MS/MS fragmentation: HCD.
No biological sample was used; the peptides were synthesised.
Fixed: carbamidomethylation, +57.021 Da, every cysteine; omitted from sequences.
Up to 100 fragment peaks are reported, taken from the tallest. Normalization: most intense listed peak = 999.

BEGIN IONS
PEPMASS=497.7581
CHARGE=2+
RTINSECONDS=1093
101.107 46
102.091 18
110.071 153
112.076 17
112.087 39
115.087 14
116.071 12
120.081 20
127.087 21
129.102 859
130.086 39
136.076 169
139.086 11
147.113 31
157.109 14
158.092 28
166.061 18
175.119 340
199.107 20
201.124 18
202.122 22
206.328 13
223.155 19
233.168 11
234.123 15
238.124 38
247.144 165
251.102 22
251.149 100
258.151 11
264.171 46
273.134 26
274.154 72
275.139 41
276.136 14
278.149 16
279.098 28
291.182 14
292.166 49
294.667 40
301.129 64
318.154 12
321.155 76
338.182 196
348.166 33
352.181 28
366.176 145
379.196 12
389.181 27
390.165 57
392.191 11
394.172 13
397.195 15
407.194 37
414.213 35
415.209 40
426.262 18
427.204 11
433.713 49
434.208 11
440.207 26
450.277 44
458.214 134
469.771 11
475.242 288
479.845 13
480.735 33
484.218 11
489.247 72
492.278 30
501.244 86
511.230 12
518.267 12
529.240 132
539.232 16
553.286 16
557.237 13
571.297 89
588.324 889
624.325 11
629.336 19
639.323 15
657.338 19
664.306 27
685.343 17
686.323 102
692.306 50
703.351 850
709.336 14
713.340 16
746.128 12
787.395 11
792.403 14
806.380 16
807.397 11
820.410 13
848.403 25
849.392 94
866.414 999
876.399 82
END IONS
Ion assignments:
- y1 +R, 175.119
- y2 +Y, 338.182
- y3 +H, 475.242
- y4 +L, 588.324
- y4++, 294.667
- y5 +D, 703.351
- y5++, 352.181
- y6 +Y, 866.414
- y6++, 433.713
- b2 +KY, 292.166
- b3 +D, 407.194
- b5 +LH, 657.338
- b6 +Y, 820.410
- y1-H2O, 157.109
- y1-NH3, 158.092
- y2-NH3, 321.155
- y3-NH3, 458.214
- y4-NH3, 571.297
- y5-H2O, 685.343
- y5-NH3, 686.323
- y6-H2O, 848.403
- y6-NH3, 849.392
- b2-H2O, 274.154
- b2-NH3, 275.139
- b3-H2O, 389.181
- b3-NH3, 390.165
- b5-H2O, 639.323
- a1, 101.107
- a2, 264.171
- a3, 379.196
- a6, 792.403
- prec-NH3++, 489.247
- internal-LH-CO, 223.155
- internal-YD-CO, 251.102
- internal-LH, 251.149
- internal-HY-CO, 273.134
- internal-YD, 279.098
- internal-HY, 301.129
- internal-DLH, 366.176
- internal-LHY, 414.213
- internal-YDLH, 529.240
- immonium H, 110.071
- immonium R-NH3, 112.087
- immonium Y, 136.076
Best match: KYDLHYR
Estimated probability: 99%
Competing matches: none
Modified residues: none
Calculated mass: 993.5032 Da
Precursor error: -1.6 ppm
Cleavages seen: 6 of 6
Stretches of unproven order: none